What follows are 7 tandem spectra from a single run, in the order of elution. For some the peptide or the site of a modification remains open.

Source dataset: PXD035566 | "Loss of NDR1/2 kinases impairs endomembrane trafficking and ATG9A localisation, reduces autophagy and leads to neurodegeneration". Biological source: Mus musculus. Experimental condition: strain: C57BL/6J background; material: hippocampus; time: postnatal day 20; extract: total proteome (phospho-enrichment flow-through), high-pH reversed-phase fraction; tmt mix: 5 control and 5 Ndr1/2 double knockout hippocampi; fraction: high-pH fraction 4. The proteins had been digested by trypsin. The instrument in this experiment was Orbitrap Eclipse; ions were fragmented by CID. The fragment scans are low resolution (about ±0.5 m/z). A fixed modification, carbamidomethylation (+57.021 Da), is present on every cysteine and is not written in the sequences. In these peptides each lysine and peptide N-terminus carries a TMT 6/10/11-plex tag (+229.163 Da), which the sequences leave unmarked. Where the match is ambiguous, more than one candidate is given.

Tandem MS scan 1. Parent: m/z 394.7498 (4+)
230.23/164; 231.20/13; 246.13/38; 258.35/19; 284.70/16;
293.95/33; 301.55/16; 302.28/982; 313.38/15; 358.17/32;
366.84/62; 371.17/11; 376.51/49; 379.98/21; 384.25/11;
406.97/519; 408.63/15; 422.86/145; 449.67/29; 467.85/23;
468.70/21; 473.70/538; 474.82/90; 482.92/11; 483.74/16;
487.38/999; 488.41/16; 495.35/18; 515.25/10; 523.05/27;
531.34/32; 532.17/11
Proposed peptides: {"KQEEARK": 0.99}
Elemental formula: C60[13C]12H125N16[15N]3O19
Theoretical neutral mass: 1574.9713 Da
Mass error: -0.7 ppm
Intensity explained: 55%
Backbone bonds with an ion: 3 of 6
Taxon: Mus musculus
Identified fragments:
- 302.28: y3++
- 366.84: y4++
- 422.86: b3++ or y5-NH3++
- 487.38: b4++
- 523.05: b5++

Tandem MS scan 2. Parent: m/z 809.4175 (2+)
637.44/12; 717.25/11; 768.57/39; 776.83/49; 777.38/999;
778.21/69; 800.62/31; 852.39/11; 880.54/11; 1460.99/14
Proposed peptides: {"SGSANAYM(+15.99)QSK": 0.60}
Identified fragments:
- 717.25: b6
- 800.62: precursor-H2O++
- 880.54: b7

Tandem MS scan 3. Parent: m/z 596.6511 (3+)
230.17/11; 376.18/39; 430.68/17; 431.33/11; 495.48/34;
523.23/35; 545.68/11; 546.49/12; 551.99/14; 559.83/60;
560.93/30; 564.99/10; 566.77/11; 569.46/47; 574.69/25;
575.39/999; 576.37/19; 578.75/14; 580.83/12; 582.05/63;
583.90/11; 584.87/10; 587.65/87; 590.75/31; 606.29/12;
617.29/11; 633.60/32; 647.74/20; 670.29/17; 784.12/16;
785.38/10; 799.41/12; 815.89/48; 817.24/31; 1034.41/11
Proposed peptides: {"RFTPEEEM(+15.99)FK": 0.90}
Elemental formula: C75[13C]8H128N16[15N]2O23S
Theoretical neutral mass: 1786.9330 Da
Mass error: -0.8 ppm
Intensity explained: 13%
Backbone bonds with an ion: 4 of 9
Taxon: Mus musculus
Identified fragments:
- 376.18: y1
- 495.48: b6++
- 523.23: y2
- 559.83: b7++
- 590.75: precursor-H2O+++
- 633.60: b8++

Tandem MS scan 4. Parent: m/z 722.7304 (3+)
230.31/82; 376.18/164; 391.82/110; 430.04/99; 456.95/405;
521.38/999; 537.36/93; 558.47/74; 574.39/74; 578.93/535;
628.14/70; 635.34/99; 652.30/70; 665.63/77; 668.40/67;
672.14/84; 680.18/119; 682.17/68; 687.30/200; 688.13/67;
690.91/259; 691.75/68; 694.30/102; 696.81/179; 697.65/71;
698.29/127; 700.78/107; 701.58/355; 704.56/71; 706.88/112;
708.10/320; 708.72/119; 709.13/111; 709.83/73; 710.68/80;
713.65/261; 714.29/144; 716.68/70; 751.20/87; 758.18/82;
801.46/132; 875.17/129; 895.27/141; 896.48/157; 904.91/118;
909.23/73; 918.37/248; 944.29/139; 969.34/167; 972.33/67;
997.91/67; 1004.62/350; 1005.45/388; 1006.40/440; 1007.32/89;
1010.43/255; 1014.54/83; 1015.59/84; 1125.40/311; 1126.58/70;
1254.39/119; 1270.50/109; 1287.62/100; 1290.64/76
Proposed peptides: {"TSFSVGSDDELGPIRK": 0.99}
Elemental formula: C89[13C]8H158N22[15N]2O31
Theoretical neutral mass: 2165.1734 Da
Mass error: -1.9 ppm
Intensity explained: 42%
Backbone bonds with an ion: 11 of 15
Taxon: Mus musculus
Identified fragments:
- 376.18: y1
- 456.95: y6++
- 521.38: y7++
- 537.36: a3
- 578.93: y8++
- 652.30: b4
- 680.18: y10++
- 708.10: y11++
- 716.68: precursor-H2O+++
- 751.20: b5
- 758.18: y12++
- 801.46: y13++
- 875.17: y14++
- 895.27: b7
- 918.37: y15++
- 1010.43: b8
- 1125.40: b9
- 1126.58: b9 M+1
- 1254.39: b10

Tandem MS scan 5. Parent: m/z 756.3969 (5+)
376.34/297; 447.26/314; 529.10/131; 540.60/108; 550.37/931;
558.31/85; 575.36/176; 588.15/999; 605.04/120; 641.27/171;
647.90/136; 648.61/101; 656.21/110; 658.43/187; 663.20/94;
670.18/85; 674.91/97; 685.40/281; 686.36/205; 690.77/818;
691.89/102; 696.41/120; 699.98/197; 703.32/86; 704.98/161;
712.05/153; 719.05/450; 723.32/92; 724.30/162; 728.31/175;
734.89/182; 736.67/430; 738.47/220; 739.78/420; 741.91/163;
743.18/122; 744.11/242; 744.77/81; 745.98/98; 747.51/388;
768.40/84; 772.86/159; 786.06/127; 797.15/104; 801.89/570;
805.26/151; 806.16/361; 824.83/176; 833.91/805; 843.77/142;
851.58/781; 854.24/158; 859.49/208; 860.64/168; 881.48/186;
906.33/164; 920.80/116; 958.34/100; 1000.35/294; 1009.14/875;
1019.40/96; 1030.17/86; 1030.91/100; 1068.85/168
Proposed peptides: {"KM(+15.99)DEYVASLHLPSFDAHLTELTDDQAK": 0.99}
Elemental formula: C159[13C]12H268N37[15N]3O53S
Theoretical neutral mass: 3776.9540 Da
Mass error: -1.5 ppm
Intensity explained: 16%
Backbone bonds with an ion: 8 of 26
Taxon: Mus musculus
Identified fragments:
- 376.34: y1
- 447.26: y2
- 575.36: y3
- 699.98: b8++
- 806.16: b17+++
- 843.77: y13++
- 906.33: y6
- 1009.14: y16++

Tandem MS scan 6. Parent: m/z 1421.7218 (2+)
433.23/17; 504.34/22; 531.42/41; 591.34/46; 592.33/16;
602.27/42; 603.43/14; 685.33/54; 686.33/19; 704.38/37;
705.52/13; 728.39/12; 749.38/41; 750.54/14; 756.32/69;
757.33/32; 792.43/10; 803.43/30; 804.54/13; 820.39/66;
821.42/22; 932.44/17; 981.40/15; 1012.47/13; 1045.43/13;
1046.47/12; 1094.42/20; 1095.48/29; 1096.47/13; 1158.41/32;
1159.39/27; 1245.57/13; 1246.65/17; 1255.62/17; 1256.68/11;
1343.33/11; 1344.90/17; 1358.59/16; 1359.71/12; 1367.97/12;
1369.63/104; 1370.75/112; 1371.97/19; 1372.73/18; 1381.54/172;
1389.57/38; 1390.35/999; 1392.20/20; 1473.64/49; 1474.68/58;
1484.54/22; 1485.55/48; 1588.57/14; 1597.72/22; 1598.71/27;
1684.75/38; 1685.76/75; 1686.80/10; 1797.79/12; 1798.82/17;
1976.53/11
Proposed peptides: {"ATEAM(+15.99)APQLSLDNCYEVLSAGK": 0.99}
Elemental formula: C116[13C]8H202N28[15N]2O41S2
Theoretical neutral mass: 2841.4294 Da
Mass error: -0.1 ppm
Intensity explained: 33%
Backbone bonds with an ion: 15 of 21
Taxon: Mus musculus
Identified fragments:
- 433.23: y2
- 504.34: y3
- 531.42: b3
- 591.34: y4
- 592.33: y4 M+1
- 602.27: b4
- 603.43: b4 M+1
- 704.38: y5
- 705.52: y5 M+1
- 749.38: b5
- 750.54: b5 M+1
- 803.43: y6
- 804.54: y6 M+1
- 820.39: b6
- 821.42: b6 M+1
- 1095.48: y8
- 1096.47: y8 M+1
- 1158.41: b9
- 1159.39: b9 M+1
- 1255.62: y9
- 1256.68: y9 M+1
- 1369.63: y10
- 1370.75: y10 M+1
- 1473.64: b12
- 1484.54: y11
- 1597.72: y12
- 1598.71: y12 M+1
- 1684.75: y13

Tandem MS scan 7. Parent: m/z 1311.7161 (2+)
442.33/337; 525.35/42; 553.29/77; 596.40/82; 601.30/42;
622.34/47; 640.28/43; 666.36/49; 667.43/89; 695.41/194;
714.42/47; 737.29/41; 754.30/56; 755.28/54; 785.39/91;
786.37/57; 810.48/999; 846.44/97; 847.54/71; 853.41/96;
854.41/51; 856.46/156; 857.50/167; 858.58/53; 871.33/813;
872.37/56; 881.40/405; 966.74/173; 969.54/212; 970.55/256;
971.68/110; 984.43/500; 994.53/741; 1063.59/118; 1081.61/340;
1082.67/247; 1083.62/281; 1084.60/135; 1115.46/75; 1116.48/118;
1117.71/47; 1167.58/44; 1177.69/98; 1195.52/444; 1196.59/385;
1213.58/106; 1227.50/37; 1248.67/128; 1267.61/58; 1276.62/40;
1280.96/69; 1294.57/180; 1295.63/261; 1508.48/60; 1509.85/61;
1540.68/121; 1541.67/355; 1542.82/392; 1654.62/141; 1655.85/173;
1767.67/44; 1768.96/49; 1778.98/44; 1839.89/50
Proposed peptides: {"IEELAAILPAEQPTAPEEDK": 0.90}
Elemental formula: C111[13C]8H194N24[15N]2O39
Theoretical neutral mass: 2621.4206 Da
Mass error: -1.1 ppm
Intensity explained: 8%
Backbone bonds with an ion: 8 of 19
Taxon: Mus musculus
Identified fragments:
- 601.30: b3
- 714.42: b4
- 785.39: b5
- 786.37: b5 M+1
- 846.44: y5
- 856.46: b6
- 969.54: b7
- 1115.46: y8
- 1540.68: y12